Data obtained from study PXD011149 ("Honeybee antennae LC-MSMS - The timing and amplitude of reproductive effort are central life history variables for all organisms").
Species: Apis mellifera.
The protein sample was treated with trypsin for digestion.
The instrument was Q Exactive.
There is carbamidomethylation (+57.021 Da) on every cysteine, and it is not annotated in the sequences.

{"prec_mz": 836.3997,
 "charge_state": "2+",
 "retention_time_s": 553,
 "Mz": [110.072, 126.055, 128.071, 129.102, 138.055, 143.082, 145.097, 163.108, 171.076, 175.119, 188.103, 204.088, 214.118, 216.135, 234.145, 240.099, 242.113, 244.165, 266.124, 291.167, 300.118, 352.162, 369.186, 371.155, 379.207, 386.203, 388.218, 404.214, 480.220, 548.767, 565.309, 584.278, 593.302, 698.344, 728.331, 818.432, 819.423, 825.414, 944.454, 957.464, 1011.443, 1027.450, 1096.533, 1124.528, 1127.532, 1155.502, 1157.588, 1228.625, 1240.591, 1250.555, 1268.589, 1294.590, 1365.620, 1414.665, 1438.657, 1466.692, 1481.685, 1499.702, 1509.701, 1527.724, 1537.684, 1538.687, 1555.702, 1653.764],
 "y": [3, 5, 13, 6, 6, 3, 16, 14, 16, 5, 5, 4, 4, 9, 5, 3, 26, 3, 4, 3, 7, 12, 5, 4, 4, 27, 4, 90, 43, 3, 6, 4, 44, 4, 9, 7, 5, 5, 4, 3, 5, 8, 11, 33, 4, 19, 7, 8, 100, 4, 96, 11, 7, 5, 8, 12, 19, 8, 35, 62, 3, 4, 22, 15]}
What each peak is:
  404.214 y3 +QEK
  819.423 y7
  1027.450 b9
  1155.502 b10 +Q
  1268.589 b11 +L
  129.102 y1-H2O
  386.203 y3-H2O
  1240.591 a11
Candidate sequences:
  KM[Oxidation]M[Oxidation]ETSLSSQLQEK [90%]
Modified residues: oxidation on M2 and oxidation on M3
Molecular formula: C67H118N18O27S2
Theoretical neutral mass: 1670.7855 Da
Backbone bonds with an ion: 4 of 13
Protein: nicotinamidase (LOC413484, A0A7M7GWF8)
Protein positions: 473-486
Organism: Apis mellifera
Neutral mass: 1670.785 Da